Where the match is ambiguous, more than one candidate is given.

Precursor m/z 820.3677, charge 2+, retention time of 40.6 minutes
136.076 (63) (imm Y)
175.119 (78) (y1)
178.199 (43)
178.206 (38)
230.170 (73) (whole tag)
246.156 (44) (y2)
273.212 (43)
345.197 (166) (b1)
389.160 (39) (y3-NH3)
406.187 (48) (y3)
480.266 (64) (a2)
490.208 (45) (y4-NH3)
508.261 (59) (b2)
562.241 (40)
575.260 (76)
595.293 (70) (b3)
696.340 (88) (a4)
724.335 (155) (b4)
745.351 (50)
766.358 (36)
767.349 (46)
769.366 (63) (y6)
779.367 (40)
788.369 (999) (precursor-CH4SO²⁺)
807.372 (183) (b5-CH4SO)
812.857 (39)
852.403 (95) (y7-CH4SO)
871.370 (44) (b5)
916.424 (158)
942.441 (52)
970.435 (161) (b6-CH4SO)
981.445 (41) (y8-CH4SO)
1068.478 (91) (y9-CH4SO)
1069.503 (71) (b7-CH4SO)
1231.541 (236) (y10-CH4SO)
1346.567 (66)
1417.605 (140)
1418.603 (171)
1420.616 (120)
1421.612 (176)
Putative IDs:
* [+229.1629]-DYSEM[+15.9949]YVTC[+57.0215]AR - 0.99
Elemental formula: C66[13C]4H107N16[15N]O24S2; Monoisotopic mass: 1638.7221 Da; Precursor mass error: -0.8 ppm; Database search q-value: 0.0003; Protein match: Regucalcin (Rgn, Q64374); Taxon: Mus musculus; Neutral mass: 1638.721 Da

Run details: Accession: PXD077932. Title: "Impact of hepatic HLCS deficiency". The sample was obtained from Mus musculus. The sample: run type: fraction series; material: liver; genotype: Hlcs floxed; time: 24 h fasted; tmt mix: eGFP-injected control and iCre-injected Hlcs liver knockout; fraction: 10. Proteolysis was carried out with trypsin. Recorded with HCD fragmentation (instrument: Orbitrap Fusion Lumos).